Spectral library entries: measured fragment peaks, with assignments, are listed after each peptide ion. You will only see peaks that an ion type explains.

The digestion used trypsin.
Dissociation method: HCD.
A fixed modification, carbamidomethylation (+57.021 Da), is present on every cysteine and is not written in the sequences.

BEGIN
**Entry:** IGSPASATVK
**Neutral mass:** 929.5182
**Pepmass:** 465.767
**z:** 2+
129.102=29 "y1-H2O"
130.086=12 "y1-NH3"
143.118=36 "a2"
145.060=8 "int GS"
147.113=24 "y1"
157.097=10 "int SP-CO"
167.081=8 "int SP-H2O"
171.113=77 "b2"
185.092=9 "int SP"
201.123=3 "int TV"
230.150=3 "a3"
258.144=23 "b3"
337.197=100 "y7(2+)"
347.227=8 "y3"
371.708=46 "y8-H2O(2+)"
380.713=16 "y8(2+)"
400.214=14 "y9-H2O(2+)"
418.266=3 "y4"
428.215=4 "int PASAT"
505.298=28 "y5"
576.336=39 "y6"
655.377=4 "y7-H2O"
673.388=85 "y7"
799.427=14 "y9-H2O"
817.439=90 "y9"
END
Estimated confidence: 0.99